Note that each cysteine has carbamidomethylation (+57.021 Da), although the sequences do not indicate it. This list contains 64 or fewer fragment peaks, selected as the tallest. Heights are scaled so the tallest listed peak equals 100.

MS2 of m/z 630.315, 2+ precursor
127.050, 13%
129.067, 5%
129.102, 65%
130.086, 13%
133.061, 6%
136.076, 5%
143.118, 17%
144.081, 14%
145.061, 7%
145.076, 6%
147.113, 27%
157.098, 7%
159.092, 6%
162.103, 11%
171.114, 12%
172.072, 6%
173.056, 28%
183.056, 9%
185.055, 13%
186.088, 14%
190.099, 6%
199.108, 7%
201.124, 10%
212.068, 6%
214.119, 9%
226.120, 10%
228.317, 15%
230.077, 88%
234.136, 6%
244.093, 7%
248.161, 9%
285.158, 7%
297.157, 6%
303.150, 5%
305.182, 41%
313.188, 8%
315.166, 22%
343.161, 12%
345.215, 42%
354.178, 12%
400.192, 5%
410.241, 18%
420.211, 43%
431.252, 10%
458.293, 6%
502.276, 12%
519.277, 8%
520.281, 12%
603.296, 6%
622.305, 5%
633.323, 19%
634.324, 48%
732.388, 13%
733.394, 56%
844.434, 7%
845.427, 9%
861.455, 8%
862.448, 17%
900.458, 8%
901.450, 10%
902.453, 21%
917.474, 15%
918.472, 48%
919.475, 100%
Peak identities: 147.113 -> y_1 +K; 248.161 -> y_2 +T; 305.182 -> y_3 +G; 420.211 -> y_4 +D; 519.277 -> y_5 +V; 633.323 -> y_6 +N; 732.388 -> y_7 +V; 917.474 -> y_9 +GQ; 173.056 -> b_2 +DG; 230.077 -> b_3 +G; 343.161 -> b_4 +L; 129.102 -> y_1-H2O; 130.086 -> y_1-NH3; 212.068 -> b_3-H2O; 145.061 -> a_2; 315.166 -> a_4; 285.158 -> int GQV; 313.188 -> int VNV
Best hit: DGGLGQVNVDGTK, confident, 99%
PTMs: none; Molecular formula: C51H86N16O21; Calculated mass: 1258.6153 Da; Share of listed intensity explained: 39%; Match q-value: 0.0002; Order not shown by the fragments: D1-G2, G5-Q6

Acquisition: The sample was sourced from Kingella kingae PYKK081. Experimental condition: strain: KK03; genotype: wild type; material: purified type IV pili; medium: chocolate agar. Proteolysis: trypsin. MS used: Orbitrap Exploris 480.